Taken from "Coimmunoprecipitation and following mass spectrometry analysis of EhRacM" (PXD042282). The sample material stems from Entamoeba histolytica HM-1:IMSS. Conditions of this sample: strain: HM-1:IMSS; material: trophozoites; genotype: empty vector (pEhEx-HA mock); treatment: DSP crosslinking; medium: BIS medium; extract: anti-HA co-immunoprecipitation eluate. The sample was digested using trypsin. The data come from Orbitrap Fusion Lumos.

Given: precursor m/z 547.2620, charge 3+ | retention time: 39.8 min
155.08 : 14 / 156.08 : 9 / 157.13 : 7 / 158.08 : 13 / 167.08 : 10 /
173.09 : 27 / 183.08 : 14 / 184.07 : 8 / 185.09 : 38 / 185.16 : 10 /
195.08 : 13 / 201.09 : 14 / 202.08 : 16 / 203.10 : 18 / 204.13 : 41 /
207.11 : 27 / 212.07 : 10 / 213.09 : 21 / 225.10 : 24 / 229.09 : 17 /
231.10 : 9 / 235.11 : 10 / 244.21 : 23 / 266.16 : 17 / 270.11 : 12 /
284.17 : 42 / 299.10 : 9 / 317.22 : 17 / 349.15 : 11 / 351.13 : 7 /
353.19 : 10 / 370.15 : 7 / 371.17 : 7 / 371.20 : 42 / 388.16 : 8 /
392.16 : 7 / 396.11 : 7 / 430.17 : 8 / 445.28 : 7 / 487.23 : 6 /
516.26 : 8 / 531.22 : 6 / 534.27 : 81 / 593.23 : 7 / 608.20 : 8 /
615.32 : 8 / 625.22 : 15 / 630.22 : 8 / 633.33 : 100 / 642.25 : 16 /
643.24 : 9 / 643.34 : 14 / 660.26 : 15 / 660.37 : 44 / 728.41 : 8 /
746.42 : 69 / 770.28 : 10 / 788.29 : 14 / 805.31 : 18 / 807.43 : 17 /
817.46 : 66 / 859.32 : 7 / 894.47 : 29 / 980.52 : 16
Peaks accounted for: 284.17 y2 +HK | 371.20 y3 +S | 534.27 y4 +Y | 633.33 y5 +V | 746.42 y6 +I | 817.46 y7 +A | 980.52 y8 +Y | 231.10 b2 +ET | 660.26 b6 | 266.16 y2-H2O | 353.19 y3-H2O | 516.26 y4-H2O | 615.32 y5-H2O | 728.41 y6-H2O | 213.09 b2-H2O | 642.25 b6-H2O | 805.31 b7-H2O | 203.10 a2 | 184.07 internal-SN-H2O | 202.08 internal-SN | 207.11 internal-YA-CO | 225.10 internal-SH | 229.09 internal-NN | 235.11 internal-YA | 349.15 internal-NYA | 370.15 internal-YSH-H2O | 388.16 internal-YSH | 392.16 internal-NNY | 430.17 internal-SNNN | 487.23 internal-VYSH
Candidate: ETSNNNYAIVYSHK
Certainty: high
Other contenders: none close
Modifications: none
Chemical formula: C71H106N20O25
Precursor error: +0.2 ppm
Explained intensity: 59%
Backbone bonds with an ion: 8 of 13
Protein's organism: Entamoeba histolytica
Order not shown by the fragments: E1-T2, S3-N6, H13-K14
Another precursor seems to contribute: EASFNTQIGK/2 at m/z 547.78, with 201.09 b2 | 204.13 y2 | 317.22 y3 | 445.28 y4 | 660.37 y6 | 807.43 y7 | 894.47 y8